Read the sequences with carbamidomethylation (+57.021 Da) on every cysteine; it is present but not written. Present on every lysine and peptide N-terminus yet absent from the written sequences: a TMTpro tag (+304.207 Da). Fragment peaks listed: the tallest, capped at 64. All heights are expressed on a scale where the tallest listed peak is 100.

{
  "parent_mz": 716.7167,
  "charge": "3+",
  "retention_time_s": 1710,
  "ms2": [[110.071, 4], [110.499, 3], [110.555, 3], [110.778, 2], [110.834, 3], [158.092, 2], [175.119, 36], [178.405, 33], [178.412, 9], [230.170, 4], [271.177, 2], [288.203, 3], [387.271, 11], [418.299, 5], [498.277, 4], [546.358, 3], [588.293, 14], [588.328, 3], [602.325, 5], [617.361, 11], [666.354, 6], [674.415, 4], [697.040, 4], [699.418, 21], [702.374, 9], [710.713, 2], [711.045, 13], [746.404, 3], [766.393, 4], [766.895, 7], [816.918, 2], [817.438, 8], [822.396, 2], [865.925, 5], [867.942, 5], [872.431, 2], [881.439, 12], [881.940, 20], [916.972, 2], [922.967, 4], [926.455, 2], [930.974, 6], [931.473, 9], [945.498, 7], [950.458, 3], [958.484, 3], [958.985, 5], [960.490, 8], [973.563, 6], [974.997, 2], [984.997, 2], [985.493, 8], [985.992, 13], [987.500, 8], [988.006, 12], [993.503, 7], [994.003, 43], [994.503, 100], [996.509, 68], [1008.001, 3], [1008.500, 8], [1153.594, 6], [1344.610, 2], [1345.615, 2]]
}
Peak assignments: immonium H = 110.071, y1-NH3 = 158.092, y1 = 175.119, y2-NH3 = 271.177, y2 = 288.203, y3 = 387.271, b1 = 418.299, b2 = 546.358, b8++ = 602.325, y5 = 617.361, b9++ = 666.354, b3 = 674.415, precursor-H2O+++ = 710.713, precursor-NH3+++ = 711.045, y6 = 746.404, b11++ = 766.393, b11++ 13C = 766.895, b12++ = 816.918, y7 = 817.438, y15++ = 865.925, b13-H2O++ = 872.431, b13++ = 881.439, b13++ 13C = 881.940, b14++ = 930.974, b14++ 13C = 931.473, y8 = 945.498, y10 = 1153.594, y12-NH3 = 1344.610, y12-NH3 13C = 1345.615
Peptide matches: {"LQQLGEAHQAETEVLR + a sodium ion in place of a proton (+21.982 Da) (site open)": "90%"}
Source protein: Nuclear mitotic apparatus protein 1 (NUMA1, Q14980); Location: 771-786; Organism: Homo sapiens

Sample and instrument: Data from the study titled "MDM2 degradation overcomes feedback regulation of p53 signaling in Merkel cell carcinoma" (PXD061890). Sample from Homo sapiens. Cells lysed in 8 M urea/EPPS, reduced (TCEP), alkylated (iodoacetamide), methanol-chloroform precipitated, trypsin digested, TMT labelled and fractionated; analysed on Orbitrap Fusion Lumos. The protease here was trypsin. The measurements used Orbitrap Fusion Lumos as the mass spectrometer and HCD for fragmentation.